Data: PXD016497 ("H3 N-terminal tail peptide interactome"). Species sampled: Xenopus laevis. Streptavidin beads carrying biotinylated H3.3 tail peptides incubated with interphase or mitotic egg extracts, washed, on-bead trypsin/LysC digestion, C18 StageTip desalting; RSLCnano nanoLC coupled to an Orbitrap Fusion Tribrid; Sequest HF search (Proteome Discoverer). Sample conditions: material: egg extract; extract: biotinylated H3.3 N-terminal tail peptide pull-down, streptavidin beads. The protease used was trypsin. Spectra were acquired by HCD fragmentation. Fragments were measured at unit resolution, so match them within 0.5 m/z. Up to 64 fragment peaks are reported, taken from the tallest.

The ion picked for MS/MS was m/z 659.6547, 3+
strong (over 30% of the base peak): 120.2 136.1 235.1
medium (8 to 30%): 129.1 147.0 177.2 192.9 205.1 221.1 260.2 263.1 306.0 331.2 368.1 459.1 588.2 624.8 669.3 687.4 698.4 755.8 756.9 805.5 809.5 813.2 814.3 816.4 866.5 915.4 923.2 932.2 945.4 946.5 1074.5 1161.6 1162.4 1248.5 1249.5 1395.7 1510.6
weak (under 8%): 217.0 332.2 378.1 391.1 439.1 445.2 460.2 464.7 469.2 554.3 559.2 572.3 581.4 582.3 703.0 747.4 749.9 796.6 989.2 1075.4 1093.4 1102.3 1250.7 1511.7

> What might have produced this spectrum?
FGYVDFSSEEEVEKALK (99%)

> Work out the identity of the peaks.
120.2 Imm-F, 129.1 y1-H2O, 136.1 Imm-Y, 147.0 y1, 177.2 a2, 205.1 b2, 260.2 y2, 331.2 y3, 368.1 b3, 439.1 a4, 459.1 y4, 460.2 y4 13C, 554.3 a5, 588.2 y5, 624.8 y11²⁺, 669.3 y6-H2O, 687.4 y6, 698.4 y12²⁺, 755.8 y13²⁺, 796.6 y14-H2O²⁺, 805.5 y14²⁺, 816.4 y7 or b7, 915.4 y16²⁺, 945.4 y8, 946.5 y8 13C, 1074.5 y9, 1075.4 y9 13C, 1161.6 y10 or b10, 1248.5 y11, 1395.7 y12, 1510.6 y13, 1511.7 y13 13C